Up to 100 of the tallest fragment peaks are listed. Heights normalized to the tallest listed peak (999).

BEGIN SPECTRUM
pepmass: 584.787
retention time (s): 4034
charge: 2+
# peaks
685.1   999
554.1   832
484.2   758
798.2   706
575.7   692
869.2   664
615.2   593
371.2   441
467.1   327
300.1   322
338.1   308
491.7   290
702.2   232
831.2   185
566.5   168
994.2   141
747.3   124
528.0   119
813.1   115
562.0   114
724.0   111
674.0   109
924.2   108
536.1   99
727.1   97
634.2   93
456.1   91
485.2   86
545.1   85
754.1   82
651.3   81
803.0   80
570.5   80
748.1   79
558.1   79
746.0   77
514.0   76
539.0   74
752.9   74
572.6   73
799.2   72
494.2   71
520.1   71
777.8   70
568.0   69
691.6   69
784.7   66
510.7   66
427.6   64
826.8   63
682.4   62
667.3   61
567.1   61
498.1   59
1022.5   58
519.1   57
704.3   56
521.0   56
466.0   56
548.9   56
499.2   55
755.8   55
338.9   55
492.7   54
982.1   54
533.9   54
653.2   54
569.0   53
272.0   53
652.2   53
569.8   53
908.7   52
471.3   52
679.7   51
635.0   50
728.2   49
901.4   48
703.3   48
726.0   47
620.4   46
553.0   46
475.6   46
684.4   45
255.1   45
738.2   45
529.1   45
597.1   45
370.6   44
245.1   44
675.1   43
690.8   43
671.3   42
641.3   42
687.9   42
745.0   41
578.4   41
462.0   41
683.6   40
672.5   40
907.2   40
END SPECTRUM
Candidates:
  DALALMSEYR, probability 99%
PTMs: none
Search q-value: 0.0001
Identified fragments: 685.1 y5, 554.1 y4, 484.2 b5, 798.2 y6, 575.7 precursor-H2O++, 869.2 y7, 615.2 b6, 371.2 b4, 467.1 y3, 300.1 b3, 338.1 y2, 491.7 y8++, 702.2 b7, 831.2 b8, 994.2 b9, 813.1 b8-H2O, 536.1 y4-H2O, 456.1 a5, 485.2 b5 iso1, 799.2 y6 iso1, 272.0 a3, 703.3 b7 iso1, 597.1 b6-H2O

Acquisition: The protease here was trypsin. The fragmentation method was CID, and the measurements were made on Orbitrap Fusion Lumos. The fragment scans are low resolution (about ±0.5 m/z).